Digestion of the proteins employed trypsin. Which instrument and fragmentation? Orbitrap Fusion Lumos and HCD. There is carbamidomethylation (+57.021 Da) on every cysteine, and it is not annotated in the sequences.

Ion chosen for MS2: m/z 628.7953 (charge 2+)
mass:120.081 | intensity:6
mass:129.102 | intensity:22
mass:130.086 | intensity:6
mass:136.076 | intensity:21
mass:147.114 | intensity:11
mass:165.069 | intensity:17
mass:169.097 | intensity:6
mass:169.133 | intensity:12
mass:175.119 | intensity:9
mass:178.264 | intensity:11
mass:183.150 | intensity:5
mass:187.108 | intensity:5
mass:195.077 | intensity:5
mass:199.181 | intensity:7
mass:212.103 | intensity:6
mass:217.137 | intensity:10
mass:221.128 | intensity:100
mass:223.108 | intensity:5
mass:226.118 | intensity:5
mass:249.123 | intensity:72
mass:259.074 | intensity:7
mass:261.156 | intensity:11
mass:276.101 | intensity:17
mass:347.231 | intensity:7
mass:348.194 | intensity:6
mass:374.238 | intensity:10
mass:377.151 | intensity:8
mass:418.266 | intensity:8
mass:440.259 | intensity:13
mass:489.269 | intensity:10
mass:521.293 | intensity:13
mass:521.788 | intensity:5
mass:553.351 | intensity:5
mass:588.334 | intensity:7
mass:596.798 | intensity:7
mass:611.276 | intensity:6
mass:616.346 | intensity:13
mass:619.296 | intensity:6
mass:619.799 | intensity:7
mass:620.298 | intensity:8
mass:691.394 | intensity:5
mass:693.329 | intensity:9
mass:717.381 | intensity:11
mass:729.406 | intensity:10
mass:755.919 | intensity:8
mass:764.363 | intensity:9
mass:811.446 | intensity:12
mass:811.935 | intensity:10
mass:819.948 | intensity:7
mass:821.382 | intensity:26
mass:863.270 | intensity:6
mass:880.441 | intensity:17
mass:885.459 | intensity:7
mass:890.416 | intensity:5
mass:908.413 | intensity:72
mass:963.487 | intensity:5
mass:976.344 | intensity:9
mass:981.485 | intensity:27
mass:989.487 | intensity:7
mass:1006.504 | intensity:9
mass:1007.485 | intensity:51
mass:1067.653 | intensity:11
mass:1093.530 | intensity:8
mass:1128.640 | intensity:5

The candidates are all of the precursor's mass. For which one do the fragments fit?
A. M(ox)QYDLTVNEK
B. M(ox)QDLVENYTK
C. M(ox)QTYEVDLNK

The answer is M(ox)QTYEVDLNK, option C.

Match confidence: secure
Peak identities:
129.102: y1-H2O
130.086: y1-NH3
136.076: immonium Y
147.114: y1
212.103: b2-CH4SO
259.074: b2-NH3
261.156: y2
276.101: b2
374.238: y3
377.151: b3
489.269: y4
588.334: y5
596.798: prec-CH4SO++
619.799: prec-H2O++
620.298: prec-H2O++ isotope
717.381: y6
880.441: y7
963.487: y8-H2O
981.485: y8
Likely interfering peptide: TFVSGACDASIK [z=2] - b2 249.123, y3 347.231, b3 348.194, y4 418.266, y7 764.363, y8 821.382, y9 908.413, y10 1007.485